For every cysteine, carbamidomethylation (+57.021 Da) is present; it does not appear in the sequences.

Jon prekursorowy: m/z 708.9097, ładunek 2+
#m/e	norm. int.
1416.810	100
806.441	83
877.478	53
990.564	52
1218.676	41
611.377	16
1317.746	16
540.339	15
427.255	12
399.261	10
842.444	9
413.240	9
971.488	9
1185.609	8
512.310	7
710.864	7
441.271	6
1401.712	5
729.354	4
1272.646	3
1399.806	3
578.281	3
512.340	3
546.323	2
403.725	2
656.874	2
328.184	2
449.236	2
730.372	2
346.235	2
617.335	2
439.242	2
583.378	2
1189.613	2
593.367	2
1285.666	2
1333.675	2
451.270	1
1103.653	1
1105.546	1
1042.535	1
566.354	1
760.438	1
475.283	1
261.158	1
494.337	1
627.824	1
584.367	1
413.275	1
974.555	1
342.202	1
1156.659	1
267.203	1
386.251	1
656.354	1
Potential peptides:
1. VVDLLAPYAK[+86.0368]GGK - highly likely
Modified residues: hydroxyisobutyrylation on K10 | Molecular formula: C66H109N15O19 | Calculated mass: 1415.8024 Da | Precursor error: +1.7 ppm | Cleavages seen: 9 of 12 | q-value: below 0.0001 | Protein match: ATP synthase F(1) complex catalytic subunit beta, mitochondrial (Atp5f1b, P56480) | Position in protein: 189-201 | Organism: Mus musculus | Measured neutral mass: 1415.805 Da | Residues whose order the peaks leave open: P7-Y8, G11-K13
Fragment annotation:
1416.810: parent
806.441: y7
877.478: y8
990.564: y9
1218.676: y11
611.377: b6
1317.746: y12
540.339: b5
427.255: b4
399.261: a4
413.240: int(DLLA)
441.271: int(VDLL)
546.323: y5
403.725: y7^2+
328.184: int(VDL)
439.242: y8^2+
583.378: a6
593.367: b6-H2O
1103.653: y10
475.283: y4
261.158: y3
342.202: int(DLL)
1156.659: b10

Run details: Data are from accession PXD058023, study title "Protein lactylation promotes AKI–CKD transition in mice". The sample was prepared from Mus musculus. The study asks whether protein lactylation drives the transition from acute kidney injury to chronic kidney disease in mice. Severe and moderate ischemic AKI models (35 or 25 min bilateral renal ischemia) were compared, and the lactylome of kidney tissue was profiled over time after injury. Proteolytic enzyme: trypsin. Tandem mass spectra were obtained on timsTOF Pro. Where isotope peaks gave a fragment's charge, it was converted to its singly charged m/z.